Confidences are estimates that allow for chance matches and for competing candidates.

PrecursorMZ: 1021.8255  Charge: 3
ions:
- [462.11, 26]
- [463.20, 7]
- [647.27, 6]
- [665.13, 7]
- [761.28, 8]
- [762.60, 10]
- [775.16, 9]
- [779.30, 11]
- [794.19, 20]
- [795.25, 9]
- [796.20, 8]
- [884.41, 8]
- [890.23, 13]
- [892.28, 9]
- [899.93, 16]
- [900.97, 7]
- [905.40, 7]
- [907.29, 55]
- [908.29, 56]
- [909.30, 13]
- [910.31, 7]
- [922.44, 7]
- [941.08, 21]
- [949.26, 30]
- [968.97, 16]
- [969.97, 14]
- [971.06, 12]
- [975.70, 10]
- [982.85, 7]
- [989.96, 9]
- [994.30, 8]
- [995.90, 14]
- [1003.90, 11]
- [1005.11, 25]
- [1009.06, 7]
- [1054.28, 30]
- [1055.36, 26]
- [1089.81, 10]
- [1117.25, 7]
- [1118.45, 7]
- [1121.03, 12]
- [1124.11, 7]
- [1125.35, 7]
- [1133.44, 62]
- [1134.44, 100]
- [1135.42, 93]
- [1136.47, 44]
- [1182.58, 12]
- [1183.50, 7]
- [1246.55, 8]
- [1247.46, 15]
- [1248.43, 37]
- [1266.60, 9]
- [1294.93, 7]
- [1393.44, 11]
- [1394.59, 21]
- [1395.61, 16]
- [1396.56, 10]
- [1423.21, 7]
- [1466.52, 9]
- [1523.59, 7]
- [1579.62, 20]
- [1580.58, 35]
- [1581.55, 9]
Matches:
- ENTLYQFQVSAMNIAGLGAPSTVSEC[+57.0215]FK as its M+1 isotope (40%)
- something else (60%)
Peaks accounted for: 884.41 b16²⁺ | 941.08 b17²⁺ | 995.90 b19-H2O²⁺ | 1005.11 b19²⁺ | 1125.35 y10 | 1182.58 y11 | 1183.50 y11+i | 1394.59 b12-H2O | 1395.61 b12-H2O+i

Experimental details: The proteins underwent trypsin digestion. MS2 fragmentation method: CID. Low-resolution MS/MS; allow 0.5 m/z on fragment masses.